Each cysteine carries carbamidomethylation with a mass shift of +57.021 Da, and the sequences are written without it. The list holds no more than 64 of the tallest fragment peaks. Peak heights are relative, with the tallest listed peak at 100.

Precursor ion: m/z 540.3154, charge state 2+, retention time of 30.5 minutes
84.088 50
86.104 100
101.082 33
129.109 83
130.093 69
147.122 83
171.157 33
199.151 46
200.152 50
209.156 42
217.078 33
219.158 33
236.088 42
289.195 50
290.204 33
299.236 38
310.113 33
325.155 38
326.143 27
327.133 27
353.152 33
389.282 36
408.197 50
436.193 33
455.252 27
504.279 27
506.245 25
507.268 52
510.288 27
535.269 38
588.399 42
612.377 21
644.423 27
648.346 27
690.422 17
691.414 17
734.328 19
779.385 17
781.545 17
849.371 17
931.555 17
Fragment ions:
mz,ion
644.423,y6
436.193,b4
535.269,b5 +V
648.346,b6 +L
408.197,a4
507.268,a5
Assignment: SPNHVLATIK - fairly high
Modifications: none; Elemental formula: C48H82N14O14; Theoretical neutral mass: 1078.6135 Da; Precursor mass error: +2.5 ppm; Backbone bonds with an ion: 3 of 9; Stretches of unproven order: S1-H4, A7-K10

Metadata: Sample conditions: organism: Helicobacter pylori. The proteins had been digested by trypsin.